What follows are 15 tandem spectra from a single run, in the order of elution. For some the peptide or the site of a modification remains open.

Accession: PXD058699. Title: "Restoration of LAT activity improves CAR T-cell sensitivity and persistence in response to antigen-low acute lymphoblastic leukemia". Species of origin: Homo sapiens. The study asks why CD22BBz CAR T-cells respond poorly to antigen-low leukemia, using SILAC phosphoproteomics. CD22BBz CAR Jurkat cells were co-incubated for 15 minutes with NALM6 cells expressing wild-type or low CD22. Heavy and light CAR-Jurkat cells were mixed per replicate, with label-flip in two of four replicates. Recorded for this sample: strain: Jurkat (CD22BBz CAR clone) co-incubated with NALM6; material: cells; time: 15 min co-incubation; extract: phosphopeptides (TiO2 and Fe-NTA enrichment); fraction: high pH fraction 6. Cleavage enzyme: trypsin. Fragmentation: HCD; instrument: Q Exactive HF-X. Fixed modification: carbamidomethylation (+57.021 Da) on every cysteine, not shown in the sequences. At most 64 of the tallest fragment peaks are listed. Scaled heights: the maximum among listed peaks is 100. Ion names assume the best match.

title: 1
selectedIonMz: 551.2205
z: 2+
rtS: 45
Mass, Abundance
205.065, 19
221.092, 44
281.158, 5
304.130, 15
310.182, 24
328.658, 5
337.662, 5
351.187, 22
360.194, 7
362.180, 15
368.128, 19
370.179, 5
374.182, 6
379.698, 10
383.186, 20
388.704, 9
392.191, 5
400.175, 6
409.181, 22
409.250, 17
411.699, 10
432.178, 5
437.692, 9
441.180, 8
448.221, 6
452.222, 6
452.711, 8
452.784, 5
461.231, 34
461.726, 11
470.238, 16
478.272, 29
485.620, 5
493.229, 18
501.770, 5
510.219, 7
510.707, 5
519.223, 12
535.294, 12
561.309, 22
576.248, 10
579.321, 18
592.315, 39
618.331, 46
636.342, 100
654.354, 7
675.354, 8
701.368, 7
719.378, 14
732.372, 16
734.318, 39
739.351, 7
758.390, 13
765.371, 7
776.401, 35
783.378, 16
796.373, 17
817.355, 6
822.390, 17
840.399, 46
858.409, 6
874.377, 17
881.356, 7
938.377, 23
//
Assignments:
y2: 310.182
y3: 409.250
y4: 576.248
y6: 734.318
y7: 881.356
y7^2: 441.180
y8: 938.377
b2: 221.092
b3: 368.128
y4-98: 478.272
y5-98: 579.321
y6-98: 636.342
y7-98: 783.378
y7-64: 817.355
y7-98^2: 392.191
y7-64^2: 409.181
y7-18^2: 432.178
y8-98: 840.399
y8-64: 874.377
b3-64: 304.130
p-64^2: 519.223
Top hit: YGM[+15.9949]GTS[+79.9663]VER[+6.0201] (90%)
Chemical formula: C35[13C]6H67N12O19PS | Mass error: -3.7 ppm | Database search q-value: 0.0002 | Protein's organism: Homo sapiens | Observed mass: 1100.426 Da

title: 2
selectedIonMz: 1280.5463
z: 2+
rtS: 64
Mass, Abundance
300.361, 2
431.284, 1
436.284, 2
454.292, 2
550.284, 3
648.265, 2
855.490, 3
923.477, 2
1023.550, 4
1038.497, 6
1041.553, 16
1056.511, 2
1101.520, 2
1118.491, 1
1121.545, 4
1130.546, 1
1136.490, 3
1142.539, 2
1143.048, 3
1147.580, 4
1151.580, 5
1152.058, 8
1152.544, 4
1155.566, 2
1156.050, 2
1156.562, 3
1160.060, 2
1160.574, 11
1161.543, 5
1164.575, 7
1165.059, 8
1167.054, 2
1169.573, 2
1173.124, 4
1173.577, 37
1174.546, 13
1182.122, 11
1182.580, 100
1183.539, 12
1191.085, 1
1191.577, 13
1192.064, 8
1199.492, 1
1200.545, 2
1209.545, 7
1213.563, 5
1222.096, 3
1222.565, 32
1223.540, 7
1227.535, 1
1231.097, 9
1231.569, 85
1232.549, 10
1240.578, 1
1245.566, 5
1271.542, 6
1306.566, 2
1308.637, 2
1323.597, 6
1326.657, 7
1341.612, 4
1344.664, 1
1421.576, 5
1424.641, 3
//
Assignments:
y3: 431.284
y7: 855.490
y9: 1041.553
y10: 1156.562
y11: 1323.597
y12: 1424.641
b3: 454.292
b8: 1136.490
y9-18: 1023.550
y12-98: 1326.657
y19-98^2: 1167.054
b3-18: 436.284
b7-98: 923.477
b8-98: 1038.497
b10-98: 1306.566
b11-98: 1421.576
p-98^2: 1231.569
p-18^2: 1271.542
Top hit: ER[+6.0201]R[+6.0201]EEQT[+79.9663]DTS[+79.9663]DGESVTHHIR[+6.0201] (70%); else ER[+6.0201]R[+6.0201]EEQT[+79.9663]DT[+79.9663]SDGESVTHHIR[+6.0201] (15%)
Same sequence; the site is what is uncertain.
Observed mass: 2559.078 Da

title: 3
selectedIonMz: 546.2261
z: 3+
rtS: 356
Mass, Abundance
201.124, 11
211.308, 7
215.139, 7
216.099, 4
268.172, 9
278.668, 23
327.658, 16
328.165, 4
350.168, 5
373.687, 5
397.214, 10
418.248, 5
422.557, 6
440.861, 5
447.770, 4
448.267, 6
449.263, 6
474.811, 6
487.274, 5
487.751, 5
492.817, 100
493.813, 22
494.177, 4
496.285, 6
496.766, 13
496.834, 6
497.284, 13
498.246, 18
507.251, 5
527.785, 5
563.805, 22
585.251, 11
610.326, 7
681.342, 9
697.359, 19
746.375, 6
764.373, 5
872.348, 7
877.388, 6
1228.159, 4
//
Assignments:
y2: 268.172
y3: 397.214
y4: 496.285
y5: 610.326
y6: 697.359
b4-98: 418.248
b5-98: 585.251
Top hit: S[+79.9663]R[+6.0201]SVS[+79.9663]PCSNVESR[+6.0201] (50%); else SR[+6.0201]S[+79.9663]VS[+79.9663]PCSNVESR[+6.0201] (45%)
Same sequence; the site is what is uncertain.
Protein's organism: Homo sapiens | Observed mass: 1635.656 Da

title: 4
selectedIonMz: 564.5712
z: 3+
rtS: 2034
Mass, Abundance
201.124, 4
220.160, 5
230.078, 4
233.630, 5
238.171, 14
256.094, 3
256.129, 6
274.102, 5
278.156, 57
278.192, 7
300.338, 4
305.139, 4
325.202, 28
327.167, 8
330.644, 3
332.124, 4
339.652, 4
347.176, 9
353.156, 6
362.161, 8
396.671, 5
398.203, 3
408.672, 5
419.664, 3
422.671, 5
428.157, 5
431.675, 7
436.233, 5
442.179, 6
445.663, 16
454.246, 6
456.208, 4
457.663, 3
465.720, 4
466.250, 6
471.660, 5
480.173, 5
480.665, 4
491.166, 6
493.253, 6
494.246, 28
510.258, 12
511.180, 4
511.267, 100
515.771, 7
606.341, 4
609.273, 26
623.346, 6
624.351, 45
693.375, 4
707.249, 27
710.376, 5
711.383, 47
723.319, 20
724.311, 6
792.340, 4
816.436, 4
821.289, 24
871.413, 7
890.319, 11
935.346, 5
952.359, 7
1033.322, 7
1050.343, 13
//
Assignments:
y2: 238.171
y3: 325.202
y4: 454.246
y5: 511.267
y6: 624.351
y7: 711.383
y8: 871.413
b2: 278.156
b5: 707.249
b6: 821.289
b7^2: 491.166
y2-18: 220.160
y4-18: 436.233
y5-18: 493.253
y6-18: 606.341
y7-18: 693.375
b3-98: 347.176
b4-98: 494.246
b5-98: 609.273
b5-98^2: 305.139
b6-98: 723.319
b6-98^2: 362.161
b7-98^2: 442.179
b8-18: 1050.343
SL internal: 201.124
DN internal: 230.078
GES-18 internal: 256.094
GES internal: 274.102
Top hit: R[+6.0201]DS[+79.9663]FDNCSLGESSK[+4.0251] (99%)
Chemical formula: C57[13C]6H97[2H]4N20O30PS | Mass error: +0.9 ppm | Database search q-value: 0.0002 | Protein's organism: Homo sapiens | Observed mass: 1690.692 Da

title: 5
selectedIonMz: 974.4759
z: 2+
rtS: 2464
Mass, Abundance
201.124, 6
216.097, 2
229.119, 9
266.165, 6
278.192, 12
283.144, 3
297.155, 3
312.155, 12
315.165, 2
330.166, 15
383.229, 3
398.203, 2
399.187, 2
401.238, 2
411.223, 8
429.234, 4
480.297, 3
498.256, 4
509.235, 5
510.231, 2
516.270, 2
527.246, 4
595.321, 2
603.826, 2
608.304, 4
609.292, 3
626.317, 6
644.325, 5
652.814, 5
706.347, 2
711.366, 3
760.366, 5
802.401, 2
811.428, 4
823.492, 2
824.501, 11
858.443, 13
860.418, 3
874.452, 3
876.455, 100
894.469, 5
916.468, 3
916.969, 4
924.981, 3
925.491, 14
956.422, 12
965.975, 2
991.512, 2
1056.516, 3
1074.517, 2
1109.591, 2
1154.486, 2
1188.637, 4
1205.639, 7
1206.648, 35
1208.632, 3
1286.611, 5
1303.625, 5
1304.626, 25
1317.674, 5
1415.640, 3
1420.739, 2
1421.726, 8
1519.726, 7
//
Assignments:
y2: 266.165
y4: 480.297
y5: 595.321
y7: 824.501
y11: 1304.626
y11^2: 652.814
y13: 1519.726
y13^2: 760.366
y15^2: 860.418
b2: 229.119
b3: 330.166
b4: 429.234
b5: 516.270
b6: 644.325
y10-98: 1109.591
y11-98: 1206.648
y11-18: 1286.611
y11-98^2: 603.826
y12-17: 1415.640
y13-98: 1421.726
y13-98^2: 711.366
y15-98^2: 811.428
b3-18: 312.155
b4-18: 411.223
b5-18: 498.256
b6-18: 626.317
a2: 201.124
a4: 401.238
p-98^2: 925.491
p-17^2: 965.975
SQ internal: 216.097
VSQ-18 internal: 297.155
VSQ internal: 315.165
Top hit: VETVSQPSES[+79.9663]PK[+4.0251]DTIDK[+4.0251] (90%); else VETVSQPS[+79.9663]ESPK[+4.0251]DTIDK[+4.0251] (5%)
Same sequence; the site is what is uncertain.
Chemical formula: C78H123[2H]8N20O35P | Mass error: +2.4 ppm | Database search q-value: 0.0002 | Protein's organism: Homo sapiens | Observed mass: 1946.937 Da

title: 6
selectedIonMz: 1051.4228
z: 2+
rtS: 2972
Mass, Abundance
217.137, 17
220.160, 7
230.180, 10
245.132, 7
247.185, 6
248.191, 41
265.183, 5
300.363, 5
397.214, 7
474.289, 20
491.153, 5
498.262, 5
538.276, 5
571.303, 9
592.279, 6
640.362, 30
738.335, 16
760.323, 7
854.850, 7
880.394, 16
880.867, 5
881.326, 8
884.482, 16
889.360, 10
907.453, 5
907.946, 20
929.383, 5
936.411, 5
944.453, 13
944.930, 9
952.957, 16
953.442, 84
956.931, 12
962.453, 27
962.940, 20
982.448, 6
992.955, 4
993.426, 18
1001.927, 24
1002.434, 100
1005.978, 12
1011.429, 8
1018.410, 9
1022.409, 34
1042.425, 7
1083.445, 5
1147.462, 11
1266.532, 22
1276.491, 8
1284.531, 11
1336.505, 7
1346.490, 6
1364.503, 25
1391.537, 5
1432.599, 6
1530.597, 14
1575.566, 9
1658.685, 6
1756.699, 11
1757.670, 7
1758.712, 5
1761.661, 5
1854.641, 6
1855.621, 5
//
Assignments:
y2: 248.191
y4: 474.289
y6: 738.335
y8: 982.448
b5: 592.279
b12: 1364.503
b16: 1854.641
y2-18: 230.180
y6-98: 640.362
y8-98: 884.482
b10-98: 1022.409
b12-98: 1266.532
b12-18: 1346.490
b14-98: 1530.597
b16-98: 1756.699
a12: 1336.505
p-98^2: 1002.434
p-18^2: 1042.425
PS[+79.9663]PE internal: 491.153
Top hit: R[+6.0201]ENGEGGSCS[+79.9663]PFPS[+79.9663]PEPK[+4.0251] (80%); else R[+6.0201]ENGEGGS[+79.9663]CSPFPS[+79.9663]PEPK[+4.0251] (10%)
Same sequence; the site is what is uncertain.
Protein's organism: Homo sapiens | Observed mass: 2100.831 Da

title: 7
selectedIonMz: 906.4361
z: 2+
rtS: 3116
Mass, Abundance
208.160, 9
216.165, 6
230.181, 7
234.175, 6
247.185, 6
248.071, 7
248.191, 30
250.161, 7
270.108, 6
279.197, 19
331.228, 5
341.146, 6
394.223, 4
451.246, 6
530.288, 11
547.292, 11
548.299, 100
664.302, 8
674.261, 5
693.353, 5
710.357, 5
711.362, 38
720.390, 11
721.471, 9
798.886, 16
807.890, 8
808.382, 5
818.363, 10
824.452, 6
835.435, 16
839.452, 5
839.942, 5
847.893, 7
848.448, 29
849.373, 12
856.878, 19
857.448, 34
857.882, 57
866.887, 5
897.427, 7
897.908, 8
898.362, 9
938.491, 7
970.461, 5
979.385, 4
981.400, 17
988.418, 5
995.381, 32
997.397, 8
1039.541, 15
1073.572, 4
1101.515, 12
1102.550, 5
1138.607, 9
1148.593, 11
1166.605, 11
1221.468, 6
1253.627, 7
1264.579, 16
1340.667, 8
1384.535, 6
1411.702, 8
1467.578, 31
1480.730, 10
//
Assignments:
y2: 208.160
y3: 279.197
y4: 394.223
y5: 451.246
y6: 548.299
y7: 711.362
y8: 824.452
y9: 938.491
y10: 1039.541
y11: 1138.607
y12: 1253.627
y13: 1340.667
y14: 1411.702
b2: 234.175
b10: 1101.515
b11: 1264.579
y6-18: 530.288
y7-18: 693.353
y15-98: 1480.730
b2-18: 216.165
b11-98: 1166.605
p-98^2: 857.448
p-18^2: 897.427
PGD internal: 270.108
PGDA internal: 341.146
Top hit: K[+4.0251]TS[+79.9663]ASDVTNIYPGDAGK[+4.0251] (95%)
Chemical formula: C73H111[2H]8N20O31P | Mass error: -0.7 ppm | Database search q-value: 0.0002 | Protein's organism: Homo sapiens | Observed mass: 1810.858 Da

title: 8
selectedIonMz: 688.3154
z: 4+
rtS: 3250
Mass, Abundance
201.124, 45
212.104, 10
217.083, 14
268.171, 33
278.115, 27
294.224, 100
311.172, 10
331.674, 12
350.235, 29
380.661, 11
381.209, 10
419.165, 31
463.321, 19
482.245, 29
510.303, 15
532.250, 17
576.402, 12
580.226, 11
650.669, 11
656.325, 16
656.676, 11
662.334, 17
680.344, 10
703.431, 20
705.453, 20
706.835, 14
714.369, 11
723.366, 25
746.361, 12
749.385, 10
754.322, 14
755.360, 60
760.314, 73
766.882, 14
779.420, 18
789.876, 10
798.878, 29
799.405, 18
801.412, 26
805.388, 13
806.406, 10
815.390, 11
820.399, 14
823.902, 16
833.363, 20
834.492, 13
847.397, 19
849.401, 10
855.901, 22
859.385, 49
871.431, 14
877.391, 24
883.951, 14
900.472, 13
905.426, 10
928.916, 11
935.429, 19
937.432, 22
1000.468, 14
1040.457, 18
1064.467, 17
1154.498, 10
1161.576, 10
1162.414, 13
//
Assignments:
y2: 294.224
y4: 510.303
y6: 820.399
y7: 935.429
y8: 1064.467
y11^2: 706.835
y12^2: 755.360
y13^2: 798.878
y14^2: 855.901
y15^2: 937.432
b4: 580.226
b7: 877.391
b8: 1040.457
b9: 1154.498
y7-64: 871.431
y8-64: 1000.468
y12-64^2: 723.366
y12-18^2: 746.361
y13-64^2: 766.882
y13-18^2: 789.876
y14-64^2: 823.902
y15-64^2: 905.426
y15-17^2: 928.916
b4-98: 482.245
b6-98: 680.344
b6-18: 760.314
b6-18^2: 380.661
b7-98: 779.420
b7-18: 859.385
a7: 849.401
TV internal: 201.124
TD internal: 217.083
YN internal: 278.115
Top hit: YR[+6.0201]SS[+79.9663]PTVYNSPTDK[+4.0251]EDYM[+15.9949]TDLR[+6.0201] (75%); else YR[+6.0201]S[+79.9663]SPTVYNSPTDK[+4.0251]EDYM[+15.9949]TDLR[+6.0201] (20%)
Same sequence; the site is what is uncertain.
Protein's organism: Homo sapiens | Observed mass: 2749.232 Da

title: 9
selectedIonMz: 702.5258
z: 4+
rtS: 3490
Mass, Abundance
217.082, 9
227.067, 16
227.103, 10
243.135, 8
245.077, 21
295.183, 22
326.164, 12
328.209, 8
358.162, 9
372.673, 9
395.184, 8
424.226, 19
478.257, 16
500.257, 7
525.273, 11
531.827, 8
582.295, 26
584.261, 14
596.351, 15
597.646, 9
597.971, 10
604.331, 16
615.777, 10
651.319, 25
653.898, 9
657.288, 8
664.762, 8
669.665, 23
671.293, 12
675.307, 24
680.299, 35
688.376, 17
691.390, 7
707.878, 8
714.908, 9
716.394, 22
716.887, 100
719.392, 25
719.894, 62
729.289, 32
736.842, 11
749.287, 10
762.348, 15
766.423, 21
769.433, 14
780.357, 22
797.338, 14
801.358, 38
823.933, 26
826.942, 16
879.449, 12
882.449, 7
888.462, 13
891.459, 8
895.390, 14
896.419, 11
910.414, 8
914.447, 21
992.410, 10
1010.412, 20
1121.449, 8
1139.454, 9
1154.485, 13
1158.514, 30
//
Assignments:
y2: 295.183
y3: 424.226
y4: 525.273
y5: 582.295
y6: 749.287
b3: 395.184
b11^2: 664.762
b12^2: 729.289
y6-98: 651.319
y6-98^2: 326.164
y7-98: 780.357
y8-98: 895.390
y9-98: 1010.412
y10-98: 1139.454
b11-98^2: 615.777
b12-98^2: 680.299
b13-98^2: 736.842
b14-98^2: 801.358
IED internal: 358.162
Top hit: WAHDK[+4.0251]FS[+79.9663]GEEGEIEDDES[+79.9663]GTENR[+6.0201] (99%)
Chemical formula: C103[13C]6H155[2H]4N31O52P2 | Mass error: +2.2 ppm | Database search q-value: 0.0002 | Protein's organism: Homo sapiens | Observed mass: 2806.074 Da

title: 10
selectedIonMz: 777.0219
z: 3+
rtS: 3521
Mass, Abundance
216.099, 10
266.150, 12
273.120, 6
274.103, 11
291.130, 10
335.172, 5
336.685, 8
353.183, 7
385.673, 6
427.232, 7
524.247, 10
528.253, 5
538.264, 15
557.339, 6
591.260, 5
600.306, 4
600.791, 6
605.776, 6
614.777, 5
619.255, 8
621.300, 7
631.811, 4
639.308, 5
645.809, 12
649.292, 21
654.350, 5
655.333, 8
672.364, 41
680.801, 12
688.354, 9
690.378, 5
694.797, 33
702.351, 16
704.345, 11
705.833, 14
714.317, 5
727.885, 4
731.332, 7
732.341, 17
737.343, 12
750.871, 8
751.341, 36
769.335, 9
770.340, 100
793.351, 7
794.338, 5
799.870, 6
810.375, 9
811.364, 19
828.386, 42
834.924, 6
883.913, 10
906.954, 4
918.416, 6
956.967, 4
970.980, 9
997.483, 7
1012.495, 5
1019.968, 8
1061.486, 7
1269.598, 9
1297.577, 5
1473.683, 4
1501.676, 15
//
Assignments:
y3: 291.130
y8: 731.332
y9: 828.386
b5: 770.340
b5^2: 385.673
b9^2: 614.777
b10^2: 694.797
b11: 1501.676
b11^2: 751.341
b12^2: 799.870
b14^2: 883.913
b17^2: 1019.968
y3-18: 273.120
y3-17: 274.103
y9-18: 810.375
y9-17: 811.364
b4-98: 557.339
b5-98: 672.364
b5-98^2: 336.685
b8-18^2: 524.247
b9-18^2: 605.776
b10-98^2: 645.809
b11-98^2: 702.351
b12-98^2: 750.871
b14-98^2: 834.924
b15-18^2: 918.416
b16-98^2: 906.954
b17-98^2: 970.980
b18-18^2: 1061.486
a11: 1473.683
TN internal: 216.099
PPA internal: 266.150
PPAS internal: 353.183
PPASGQ internal: 538.264
PPTYC internal: 619.255
PPTYCL internal: 732.341
Top hit: R[+6.0201]R[+6.0201]YS[+79.9663]DPPTYCLPPASGQTNG (90%)
Chemical formula: C83[13C]12H146N29O35PS | Mass error: +1.8 ppm | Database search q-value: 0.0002 | Protein's organism: Homo sapiens | Observed mass: 2328.044 Da

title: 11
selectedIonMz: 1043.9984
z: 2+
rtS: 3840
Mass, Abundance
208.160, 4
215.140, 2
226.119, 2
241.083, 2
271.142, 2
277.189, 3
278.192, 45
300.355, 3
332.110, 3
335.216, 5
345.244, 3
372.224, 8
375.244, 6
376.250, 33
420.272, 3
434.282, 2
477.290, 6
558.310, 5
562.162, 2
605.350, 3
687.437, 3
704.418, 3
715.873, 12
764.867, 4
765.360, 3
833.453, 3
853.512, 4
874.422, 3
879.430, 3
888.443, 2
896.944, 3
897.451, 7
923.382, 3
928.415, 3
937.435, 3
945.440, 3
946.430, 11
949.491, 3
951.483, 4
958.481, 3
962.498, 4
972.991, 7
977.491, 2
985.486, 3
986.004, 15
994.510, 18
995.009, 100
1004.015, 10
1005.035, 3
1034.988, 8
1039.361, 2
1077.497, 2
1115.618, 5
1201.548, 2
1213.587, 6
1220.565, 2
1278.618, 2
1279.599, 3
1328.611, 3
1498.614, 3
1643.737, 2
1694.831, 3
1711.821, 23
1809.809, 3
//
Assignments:
y2: 278.192
y9: 1213.587
y10: 1328.611
y12^2: 764.867
b2: 215.140
b8: 874.422
b15: 1809.809
y9-98: 1115.618
y9-98^2: 558.310
y12-98^2: 715.873
y15-17^2: 928.415
b15-98: 1711.821
p-98^2: 995.009
p-18^2: 1034.988
Top hit: TLQTDSIDSFETQR[+6.0201]T[+79.9663]PR[+6.0201] (55%); else TLQTDSIDSFET[+79.9663]QR[+6.0201]TPR[+6.0201] (10%); else TLQTDSIDS[+79.9663]FETQR[+6.0201]TPR[+6.0201] (5%)
Same sequence; the site is what is uncertain.
Observed mass: 2085.982 Da

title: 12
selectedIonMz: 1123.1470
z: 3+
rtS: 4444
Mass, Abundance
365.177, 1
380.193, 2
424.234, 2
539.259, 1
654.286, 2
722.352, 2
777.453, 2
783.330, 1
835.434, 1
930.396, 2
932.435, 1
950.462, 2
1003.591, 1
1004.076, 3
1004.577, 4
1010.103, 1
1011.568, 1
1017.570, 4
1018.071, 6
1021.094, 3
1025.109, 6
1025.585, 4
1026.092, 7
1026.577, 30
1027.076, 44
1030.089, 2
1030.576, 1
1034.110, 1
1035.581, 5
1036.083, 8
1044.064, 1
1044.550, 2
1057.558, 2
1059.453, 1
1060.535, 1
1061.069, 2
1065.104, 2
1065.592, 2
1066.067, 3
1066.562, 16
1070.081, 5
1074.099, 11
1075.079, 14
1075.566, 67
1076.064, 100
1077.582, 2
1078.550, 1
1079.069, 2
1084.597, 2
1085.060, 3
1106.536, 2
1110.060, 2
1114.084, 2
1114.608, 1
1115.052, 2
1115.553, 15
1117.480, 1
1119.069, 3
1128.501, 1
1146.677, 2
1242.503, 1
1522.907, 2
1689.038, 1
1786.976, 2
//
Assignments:
y4: 424.234
y5: 539.259
y6: 654.286
y7: 783.330
y8: 930.396
y9: 1059.453
b3: 380.193
b6: 722.352
b7: 835.434
b8: 950.462
y11-98: 1242.503
b8-18: 932.435
p-17^3: 1117.480
Top hit: ELHENVLDK[+4.0251]ELEENDSENS[+79.9663]EFEDDGSEK[+4.0251] (70%); else ELHENVLDK[+4.0251]ELEENDS[+79.9663]ENSEFEDDGSEK[+4.0251] (15%)
Same sequence; the site is what is uncertain.
Protein's organism: Homo sapiens | Observed mass: 3366.419 Da

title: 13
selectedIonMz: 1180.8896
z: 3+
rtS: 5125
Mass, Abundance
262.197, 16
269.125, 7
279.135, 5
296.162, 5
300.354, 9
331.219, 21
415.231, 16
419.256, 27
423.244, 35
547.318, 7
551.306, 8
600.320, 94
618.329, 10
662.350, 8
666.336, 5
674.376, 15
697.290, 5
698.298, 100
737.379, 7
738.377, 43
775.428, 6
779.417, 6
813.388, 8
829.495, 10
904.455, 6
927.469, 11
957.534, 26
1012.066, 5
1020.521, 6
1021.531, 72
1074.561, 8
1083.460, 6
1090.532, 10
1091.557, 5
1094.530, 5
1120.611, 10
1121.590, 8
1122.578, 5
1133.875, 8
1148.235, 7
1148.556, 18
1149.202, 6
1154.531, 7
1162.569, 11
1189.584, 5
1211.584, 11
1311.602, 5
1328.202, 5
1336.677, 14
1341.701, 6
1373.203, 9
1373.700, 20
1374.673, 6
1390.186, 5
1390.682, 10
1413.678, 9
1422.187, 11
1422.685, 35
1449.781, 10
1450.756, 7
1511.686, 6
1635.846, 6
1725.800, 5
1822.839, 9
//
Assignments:
y7: 738.377
y10: 1021.531
y13: 1336.677
y16: 1635.846
y27^2: 1422.187
b2: 262.197
b6: 698.298
b8: 927.469
y7-64: 674.376
y10-64: 957.534
y27-98^2: 1373.203
y27-64^2: 1390.186
y27-17^2: 1413.678
b3-98: 331.219
b6-98: 600.320
b8-98: 829.495
b14-98: 1511.686
b23-98^2: 1211.584
p-98^3: 1148.235
y27-98^2 isotope: 1373.700
y27-64^2 isotope: 1390.682
y27^2 isotope: 1422.685
Top hit: R[+6.0201]VS[+79.9663]GPDPK[+4.0251]PGSNCS[+79.9663]PAQSVLSEVPSVPTNGM[+15.9949]AK[+4.0251] (75%); else R[+6.0201]VS[+79.9663]GPDPK[+4.0251]PGS[+79.9663]NCSPAQSVLSEVPSVPTNGM[+15.9949]AK[+4.0251] (10%)
Same sequence; the site is what is uncertain.
Protein's organism: Homo sapiens | Observed mass: 3539.647 Da

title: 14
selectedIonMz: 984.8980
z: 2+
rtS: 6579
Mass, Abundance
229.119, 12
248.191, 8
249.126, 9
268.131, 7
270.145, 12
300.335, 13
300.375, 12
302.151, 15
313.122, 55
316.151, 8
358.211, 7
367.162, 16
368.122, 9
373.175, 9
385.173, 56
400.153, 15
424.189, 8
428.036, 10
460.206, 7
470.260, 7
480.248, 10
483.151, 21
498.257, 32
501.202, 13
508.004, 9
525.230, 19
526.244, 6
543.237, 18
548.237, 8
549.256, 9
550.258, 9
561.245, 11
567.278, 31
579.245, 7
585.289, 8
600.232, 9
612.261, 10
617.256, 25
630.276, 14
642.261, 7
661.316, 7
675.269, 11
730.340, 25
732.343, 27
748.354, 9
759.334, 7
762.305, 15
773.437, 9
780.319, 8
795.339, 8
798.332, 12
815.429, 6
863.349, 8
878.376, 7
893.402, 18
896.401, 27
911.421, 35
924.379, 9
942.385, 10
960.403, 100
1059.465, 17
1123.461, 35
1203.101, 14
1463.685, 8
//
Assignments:
y2: 313.122
y3: 400.153
y4: 501.202
y6: 675.269
y7: 762.305
y8: 863.349
y9: 960.403
y10: 1123.461
b3: 368.122
b4: 483.151
y2-64: 249.126
y9-64: 896.401
y9-18: 942.385
y10-64: 1059.465
b3-98: 270.145
b4-98: 385.173
b5-98: 498.257
b6-98: 585.289
b7-98: 748.354
b8-98: 911.421
LD internal: 229.119
SLD internal: 316.151
PTSS internal: 373.175
YYP internal: 424.189
PTSSS internal: 460.206
Top hit: S[+79.9663]SLDLSYYPTSSSTSFM[+15.9949] (50%); else SS[+79.9663]LDLSYYPTSSSTSFM[+15.9949] (45%)
Same sequence; the site is what is uncertain.
Protein's organism: Homo sapiens | Observed mass: 1967.781 Da

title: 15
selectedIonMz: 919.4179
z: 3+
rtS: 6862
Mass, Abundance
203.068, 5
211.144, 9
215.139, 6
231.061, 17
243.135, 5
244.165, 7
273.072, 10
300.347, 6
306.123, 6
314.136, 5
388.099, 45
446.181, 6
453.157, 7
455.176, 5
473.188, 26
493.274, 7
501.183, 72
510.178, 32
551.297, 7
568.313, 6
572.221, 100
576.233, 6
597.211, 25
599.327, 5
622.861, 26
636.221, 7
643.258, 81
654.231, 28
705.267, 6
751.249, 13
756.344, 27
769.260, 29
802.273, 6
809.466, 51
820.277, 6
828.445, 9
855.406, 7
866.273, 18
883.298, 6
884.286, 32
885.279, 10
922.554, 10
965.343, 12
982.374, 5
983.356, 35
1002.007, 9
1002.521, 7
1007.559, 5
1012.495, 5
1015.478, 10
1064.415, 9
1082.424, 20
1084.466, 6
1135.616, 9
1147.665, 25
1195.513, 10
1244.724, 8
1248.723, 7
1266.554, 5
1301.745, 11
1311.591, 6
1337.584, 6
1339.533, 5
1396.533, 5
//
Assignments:
y5: 599.327
y7: 809.466
y8: 922.554
y10: 1147.665
y11: 1244.724
y11^2: 622.861
y12: 1301.745
y19^2: 1002.007
Top hit: ESQMT[+79.9663]PSHGGS[+79.9663]PVGPPQLPIMSSLR[+6.0201] (45%); else ES[+79.9663]QMTPSHGGS[+79.9663]PVGPPQLPIMSSLR[+6.0201] (20%); else ESQMT[+79.9663]PS[+79.9663]HGGSPVGPPQLPIMSSLR[+6.0201] (10%); else ES[+79.9663]QMT[+79.9663]PSHGGSPVGPPQLPIMSSLR[+6.0201] (5%)
Same sequence; the site is what is uncertain.
Protein's organism: Homo sapiens | Observed mass: 2755.232 Da